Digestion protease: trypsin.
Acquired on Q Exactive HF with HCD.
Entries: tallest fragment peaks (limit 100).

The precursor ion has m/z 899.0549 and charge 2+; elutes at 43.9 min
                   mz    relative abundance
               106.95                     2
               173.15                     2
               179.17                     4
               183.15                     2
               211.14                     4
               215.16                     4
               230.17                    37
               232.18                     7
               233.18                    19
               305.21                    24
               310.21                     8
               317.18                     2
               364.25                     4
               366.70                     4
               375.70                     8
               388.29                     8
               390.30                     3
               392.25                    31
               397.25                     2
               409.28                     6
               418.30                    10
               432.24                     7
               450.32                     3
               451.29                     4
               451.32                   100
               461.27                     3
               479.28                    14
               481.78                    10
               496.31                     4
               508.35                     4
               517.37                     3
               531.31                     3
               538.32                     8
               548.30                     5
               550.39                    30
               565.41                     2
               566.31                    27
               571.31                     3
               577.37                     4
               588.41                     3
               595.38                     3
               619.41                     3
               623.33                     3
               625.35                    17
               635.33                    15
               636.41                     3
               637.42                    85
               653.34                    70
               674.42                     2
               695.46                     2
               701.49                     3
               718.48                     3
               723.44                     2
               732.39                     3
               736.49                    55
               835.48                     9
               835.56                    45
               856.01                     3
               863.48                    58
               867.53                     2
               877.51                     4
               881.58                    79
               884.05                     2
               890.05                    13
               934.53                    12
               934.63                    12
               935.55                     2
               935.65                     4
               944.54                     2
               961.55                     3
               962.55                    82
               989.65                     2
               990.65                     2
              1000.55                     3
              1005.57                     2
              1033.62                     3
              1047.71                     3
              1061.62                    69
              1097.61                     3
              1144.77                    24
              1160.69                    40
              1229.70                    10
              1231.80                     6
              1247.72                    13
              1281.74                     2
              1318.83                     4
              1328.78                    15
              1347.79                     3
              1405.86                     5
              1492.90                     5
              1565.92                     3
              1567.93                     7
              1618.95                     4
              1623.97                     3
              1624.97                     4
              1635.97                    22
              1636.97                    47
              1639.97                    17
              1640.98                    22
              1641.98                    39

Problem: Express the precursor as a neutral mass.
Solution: 1796.095 Da, the result of (m/z minus 1.00728) times 2.

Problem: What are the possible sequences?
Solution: [TMTpro]-SSSSPLVVVSVK[TMTpro]
Estimated confidence: 0.99
Not ruled out: none

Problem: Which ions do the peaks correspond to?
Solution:
y1	451.32
y3	637.42
b7	962.55
b4	653.34
b8	1061.62
b6	863.48
y4	736.49
y5	835.56
b9	1160.69
b1	392.25
y2	550.39
b3	566.31
y8	1144.77
whole tag	305.21
a4	625.35
b4-H2O	635.33
b11-H2O	1328.78
b2	479.28
precursor-H2O++	890.05
b10	1247.72
y6	934.63
b10-H2O	1229.70
a6	835.48
a3	538.32
internal-PLV	310.21
internal-PLVV	409.28
y9	1231.80
y11	1405.86
b3-H2O	548.30
internal-PL	211.14
a2	451.29
a1	364.25
internal-PLVVV	508.35
y10	1318.83
y3-H2O	619.41
a8	1033.62
b5-H2O	732.39
y7	1047.71
internal-PLVVVS	595.38
b2-H2O	461.27
y4-H2O	718.48
b7-H2O	944.54
internal-PL-CO	183.15
internal-SPLV	397.25

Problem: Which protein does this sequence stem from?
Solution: RAD51-associated protein 1 (RAD51AP1, Q96B01), residues 315 to 326.

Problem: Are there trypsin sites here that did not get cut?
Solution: None.

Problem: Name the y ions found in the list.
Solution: y1, y2, y3, y4, y5, y6, y7, y8, y9, y10 and y11.

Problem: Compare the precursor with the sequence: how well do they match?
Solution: The calculated m/z is 899.0525, so the error is +2.7 ppm.